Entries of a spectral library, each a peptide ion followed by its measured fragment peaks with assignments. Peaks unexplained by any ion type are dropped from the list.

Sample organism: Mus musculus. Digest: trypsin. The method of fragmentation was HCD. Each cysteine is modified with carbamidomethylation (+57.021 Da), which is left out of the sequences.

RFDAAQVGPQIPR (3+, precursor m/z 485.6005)
(101.071,38) (Imm-Q)
(120.081,74) (Imm-F)
(175.119,55) (y1)
(255.143,14) (y2-NH3)
(272.171,42) (y2)
(305.687,38) (y5(2+))
(419.204,15) (b3)
(490.239,52) (b4)
(513.315,27) (y4)
(561.278,59) (b5)
(610.367,81) (y5)
(661.339,14) (a6)
(667.388,95) (y6)
(689.335,100) (b6)
(766.455,35) (y7)
Estimated confidence: high, 99%

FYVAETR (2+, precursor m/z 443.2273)
(72.081,49) (Imm-V)
(74.061,11) (Imm-T)
(84.045,18) (Imm-E-H2O)
(102.055,12) (Imm-E)
(120.081,100) (Imm-F)
(136.076,56) (Imm-Y)
(158.092,9) (y1-NH3)
(175.119,42) (y1)
(259.139,7) (y2-NH3)
(276.167,17) (y2)
(283.144,41) (a2)
(311.138,10) (b2)
(476.247,19) (y4)
(575.313,22) (y5)
(738.377,6) (y6)
Estimated confidence: high, 98%

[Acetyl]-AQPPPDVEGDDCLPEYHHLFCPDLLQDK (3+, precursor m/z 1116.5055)
(242.113,40) (b2)
(262.140,8) (y2)
(300.171,11) (y5-NH3(2+))
(310.140,7) (int. PPD)
(339.166,10) (b3)
(390.201,9) (y3)
(407.192,11) (int. PPPD)
(503.283,9) (y4)
(506.261,9) (int. PPPDV)
(616.367,24) (y5)
(635.305,9) (int. PPPDVE)
(693.345,7) (y11(2+))
(761.878,7) (y12(2+))
(828.447,16) (y7)
(956.458,14) (y15(2+))
(971.438,10) (y8-NH3)
(988.473,14) (y8)
(1003.788,46) (y25(3+))
(1030.464,8) (b10-H2O)
(1036.141,100) (y26(3+))
(1135.545,20) (y9)
(1150.537,7) (y18(2+))
(1236.551,14) (y20(2+))
(1248.635,18) (y10)
(1301.055,9) (y21(2+))
(1350.605,11) (y22(2+))
(1385.693,18) (y11)
(1456.655,28) (y24(2+))
(1496.674,10) (y25-NH3(2+))
(1505.183,28) (y25(2+))
(1522.745,7) (y12)
(1553.707,30) (y26(2+))
(1911.913,10) (y15)
Estimated confidence: high, 99%

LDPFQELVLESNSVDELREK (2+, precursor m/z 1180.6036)
(217.133,6) (int. PF-CO)
(245.128,5) (int. PF)
(258.108,3) (int. QE)
(326.170,3) (b3)
(371.191,4) (int. QEL)
(373.187,19) (int. PFQ)
(432.256,5) (y3)
(488.211,3) (int. DPFQ)
(502.229,20) (int. PFQE)
(545.339,6) (y4)
(601.301,8) (b5)
(615.313,20) (int. PFQEL)
(674.384,15) (y5)
(714.382,16) (int. PFQELV)
(730.338,24) (b6)
(789.411,10) (y6)
(843.425,21) (b7)
(888.478,6) (y7)
(935.965,4) (y16-NH3(2+))
(942.492,24) (b8)
(944.494,7) (y16(2+))
(975.515,7) (y8)
(1055.582,6) (b9)
(1058.037,14) (y18-NH3(2+))
(1066.545,100) (y18(2+))
(1089.552,9) (y9)
(1159.562,4) (y10-NH3)
(1171.597,8) (parent-H2O(2+))
(1176.584,37) (y10)
(1184.617,5) (b10)
(1305.627,43) (y11)
(1400.700,5) (y12-H2O)
(1418.711,65) (y12)
(1517.782,43) (y13)
(1630.861,26) (y14)
(1759.904,19) (y15)
(1887.963,8) (y16)
Estimated confidence: high, 99%

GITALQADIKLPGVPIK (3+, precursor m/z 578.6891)
(129.102,42) (y1-H2O)
(130.086,11) (y1-NH3)
(143.117,100) (a2)
(145.097,15) (int. TA-CO)
(147.112,23) (y1)
(171.112,36) (b2)
(173.092,16) (int. TA)
(183.149,14) (int. LP-CO)
(197.128,7) (int. VP)
(211.143,11) (int. LP)
(215.138,26) (int. IT)
(242.149,13) (int. LQ)
(254.149,17) (b3-H2O)
(272.159,9) (b3)
(286.177,8) (int. ITA)
(325.186,10) (b4-H2O)
(357.248,50) (y3)
(575.864,9) (y11(2+))
(610.391,47) (y6)
(631.385,9) (y12-NH3(2+))
(639.893,15) (y12(2+))
(696.439,25) (y13(2+))
(723.475,16) (y7)
(731.951,13) (y14(2+))
(782.474,32) (y15(2+))
(851.576,12) (y8)
(964.663,7) (y9)
(1079.672,10) (y10)
(1150.719,14) (y11)
Estimated confidence: high, 99%